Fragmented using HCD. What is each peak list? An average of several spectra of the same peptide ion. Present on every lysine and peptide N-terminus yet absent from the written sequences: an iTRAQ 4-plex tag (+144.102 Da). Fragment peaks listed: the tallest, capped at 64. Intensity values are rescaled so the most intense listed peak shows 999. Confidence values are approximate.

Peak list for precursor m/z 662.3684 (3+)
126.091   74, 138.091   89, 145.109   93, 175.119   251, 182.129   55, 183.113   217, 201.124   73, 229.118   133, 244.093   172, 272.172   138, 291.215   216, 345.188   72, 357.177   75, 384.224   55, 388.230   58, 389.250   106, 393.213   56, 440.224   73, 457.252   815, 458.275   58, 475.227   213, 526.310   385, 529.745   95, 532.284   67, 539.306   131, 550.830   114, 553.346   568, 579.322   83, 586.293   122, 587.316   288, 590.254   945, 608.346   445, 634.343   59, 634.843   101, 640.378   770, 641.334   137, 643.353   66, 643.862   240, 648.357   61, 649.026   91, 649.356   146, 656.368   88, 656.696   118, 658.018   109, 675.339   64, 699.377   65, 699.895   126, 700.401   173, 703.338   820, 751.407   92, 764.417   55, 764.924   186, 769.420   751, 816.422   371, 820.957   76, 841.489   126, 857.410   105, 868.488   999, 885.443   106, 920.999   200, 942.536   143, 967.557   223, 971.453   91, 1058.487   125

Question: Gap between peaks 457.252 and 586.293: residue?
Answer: That is a gap of 129.041, so it matches glutamate (E) (residue mass 129.043).

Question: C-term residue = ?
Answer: Arginine [R].

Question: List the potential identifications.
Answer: AELEIQKDALEPGQR 99%

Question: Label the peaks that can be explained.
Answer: y1 at 175.12, y4 at 457.25, y5 at 586.29, y6 at 699.38, y8 at 885.44, y9(2+) at 579.32, y10(2+) at 643.35, y11(2+) at 699.90, y12(2+) at 764.42, y13(2+) at 820.96, b2 at 345.19, b3 at 458.28, b4 at 587.32, b5 at 700.40, b7(2+) at 550.83, b8(2+) at 608.35, b9(2+) at 643.86, b11(2+) at 764.92, y4-NH3 at 440.22, y10-H2O(2+) at 634.34, precursor-H2O(3+) at 656.37, precursor-NH3(3+) at 656.70, cleaved tag at 145.11